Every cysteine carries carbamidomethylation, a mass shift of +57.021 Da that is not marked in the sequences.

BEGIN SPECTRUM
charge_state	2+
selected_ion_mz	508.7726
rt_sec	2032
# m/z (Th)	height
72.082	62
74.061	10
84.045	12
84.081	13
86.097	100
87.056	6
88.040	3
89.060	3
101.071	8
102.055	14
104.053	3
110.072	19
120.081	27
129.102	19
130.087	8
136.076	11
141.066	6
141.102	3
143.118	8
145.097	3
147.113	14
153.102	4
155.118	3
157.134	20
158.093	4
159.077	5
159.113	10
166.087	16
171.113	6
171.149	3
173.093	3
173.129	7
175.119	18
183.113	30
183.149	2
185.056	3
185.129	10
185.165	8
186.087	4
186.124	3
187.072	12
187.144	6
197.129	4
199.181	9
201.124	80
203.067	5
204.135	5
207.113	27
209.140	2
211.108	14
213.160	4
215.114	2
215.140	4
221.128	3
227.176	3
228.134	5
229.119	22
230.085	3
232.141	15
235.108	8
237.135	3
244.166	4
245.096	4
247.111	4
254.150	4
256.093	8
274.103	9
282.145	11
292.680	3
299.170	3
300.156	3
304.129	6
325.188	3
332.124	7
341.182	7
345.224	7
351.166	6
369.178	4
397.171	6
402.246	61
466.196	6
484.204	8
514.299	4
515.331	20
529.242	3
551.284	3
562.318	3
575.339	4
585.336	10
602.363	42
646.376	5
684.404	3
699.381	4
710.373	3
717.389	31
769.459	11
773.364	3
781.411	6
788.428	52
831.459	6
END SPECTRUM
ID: EVADSLGLGR, probability 99%
Modified residues: none
Mass error: +0.8 ppm
Share of listed intensity explained: 59%
Bonds covered: 8 of 9
Protein: Probable periplasmic serine endoprotease DegP-like (H16_A2560, Q0K8M8)
Location: 293-302
Protein's organism: Cupriavidus necator
Measured neutral mass: 1015.531 Da
Labelled peaks:
- 72.082: Imm-V
- 84.045: Imm-E-H2O
- 86.097: Imm-L/I
- 88.040: Imm-D
- 102.055: a1
- 143.118: int(VA-CO)
- 158.093: y1-NH3
- 159.077: int(AD-CO)
- 171.113: int(VA)
- 175.119: y1
- 185.056: int(DS-H2O)
- 187.072: int(AD)
- 201.124: a2
- 203.067: int(DS)
- 211.108: b2-H2O
- 215.114: y2-NH3
- 228.134: int(GLG)
- 229.119: b2
- 232.141: y2
- 256.093: int(ADS-H2O)
- 274.103: int(ADS)
- 282.145: b3-H2O
- 292.680: y6-H2O++
- 300.156: b3
- 345.224: y3
- 397.171: b4-H2O
- 402.246: y4
- 484.204: b5-H2O
- 515.331: y5
- 585.336: y6-NH3
- 602.363: y6
- 699.381: y7-H2O
- 717.389: y7
- 788.428: y8

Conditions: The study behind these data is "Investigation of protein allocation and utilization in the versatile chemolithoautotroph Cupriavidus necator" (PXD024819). Sample source (organism): Cupriavidus necator H16. Experimental condition: strain: H16 (DSM 428); genome: GCA_000009285.2; material: whole cells; setting: chemostat steady state; medium: minimal medium, ammonium limitation (fructose carbon source); dilution rate: 0.25 per hour. Proteins were proteolysed with trypsin. Instrument: Q Exactive HF, HCD.